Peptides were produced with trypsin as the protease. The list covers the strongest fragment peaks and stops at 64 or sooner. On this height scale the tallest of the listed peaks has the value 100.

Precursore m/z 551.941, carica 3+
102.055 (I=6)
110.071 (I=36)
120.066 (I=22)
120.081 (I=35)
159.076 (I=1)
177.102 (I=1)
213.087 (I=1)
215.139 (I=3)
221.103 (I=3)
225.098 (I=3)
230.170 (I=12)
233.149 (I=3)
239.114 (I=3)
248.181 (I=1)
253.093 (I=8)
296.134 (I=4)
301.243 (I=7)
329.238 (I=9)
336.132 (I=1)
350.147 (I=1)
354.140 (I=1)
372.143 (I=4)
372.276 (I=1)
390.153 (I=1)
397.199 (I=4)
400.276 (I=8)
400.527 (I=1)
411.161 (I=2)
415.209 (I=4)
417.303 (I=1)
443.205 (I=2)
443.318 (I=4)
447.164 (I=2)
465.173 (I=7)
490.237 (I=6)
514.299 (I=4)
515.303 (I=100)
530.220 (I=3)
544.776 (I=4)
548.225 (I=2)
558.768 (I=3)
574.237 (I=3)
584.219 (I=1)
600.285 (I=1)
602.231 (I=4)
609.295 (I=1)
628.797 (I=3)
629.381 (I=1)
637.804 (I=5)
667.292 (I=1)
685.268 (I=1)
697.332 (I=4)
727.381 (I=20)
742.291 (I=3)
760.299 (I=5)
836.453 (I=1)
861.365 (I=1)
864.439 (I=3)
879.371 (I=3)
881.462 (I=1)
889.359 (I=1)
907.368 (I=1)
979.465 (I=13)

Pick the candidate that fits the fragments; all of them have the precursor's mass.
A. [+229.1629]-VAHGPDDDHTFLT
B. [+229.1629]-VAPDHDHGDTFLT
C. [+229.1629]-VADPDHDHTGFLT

[+229.1629]-VADPDHDHTGFLT, option C. The number of matched b and y ions is 5 for A, 6 for B and 12 for C.

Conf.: 99%
Marked peaks:
102.055 → y1-18
110.071 → immonium H
120.066 → y1
120.081 → immonium F
159.076 → int(TG)
213.087 → int(DP)
215.139 → y2-18
221.103 → int(HT-18)
225.098 → int(DH-28)
230.170 → intact tag
233.149 → y2
239.114 → int(HT)
253.093 → int(DH)
296.134 → int(HTG)
301.243 → a1
329.238 → b1
336.132 → int(DHT-18)
350.147 → int(PDH)
354.140 → int(DHT)
372.276 → a2
390.153 → int(HDH)
400.276 → b2
411.161 → int(DHTG)
443.205 → int(HTGF)
465.173 → int(DPDH)
490.237 → b7^2+
515.303 → b3
558.768 → b8^2+
600.285 → b9-18^2+
602.231 → int(PDHDH)
609.295 → b9^2+
628.797 → b10-18^2+
637.804 → b10^2+
727.381 → b5
864.439 → b6
979.465 → b7